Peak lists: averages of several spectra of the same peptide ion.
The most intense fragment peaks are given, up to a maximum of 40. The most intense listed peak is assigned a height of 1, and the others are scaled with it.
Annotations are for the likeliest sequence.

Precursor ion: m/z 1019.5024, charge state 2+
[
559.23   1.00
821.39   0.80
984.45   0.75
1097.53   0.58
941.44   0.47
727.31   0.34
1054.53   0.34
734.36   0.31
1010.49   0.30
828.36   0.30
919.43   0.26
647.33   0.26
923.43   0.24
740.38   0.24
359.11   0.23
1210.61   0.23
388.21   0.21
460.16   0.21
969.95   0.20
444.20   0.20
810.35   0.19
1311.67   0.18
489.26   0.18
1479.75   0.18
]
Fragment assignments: 388.21 = y(4), 489.26 = y(5), 647.33 = y(7), 734.36 = y(8), 821.39 = y(9), 984.45 = y(10), 1097.53 = y(11), 1210.61 = y(12), 1311.67 = y(13), 1479.75 = y(15), 740.38 = y(15)++, 919.43 = y(18)++, 969.95 = y(19)++, 444.20 = b(4), 559.23 = b(5), 727.31 = b(7), 828.36 = b(8), 941.44 = b(9), 1054.53 = b(10), 810.35 = b(8)-H2O, 923.43 = b(9)-H2O, 1010.49 = parent-H2O++, 359.11 = internal-QDD, 460.16 = internal-TQDD
Top hit: VTQDDPATLLYSSGTTGPSK (confidence 99%)
Molecular formula: C87H140N22O34
Theoretical neutral mass: 2036.9902 Da
Explained intensity: 100%
Stretches of unproven order: Q3-D4, P6-A7, G14-T15, G17-K20

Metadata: In terms of species, the sample is from Zea mays. Fragmentation technique: CID.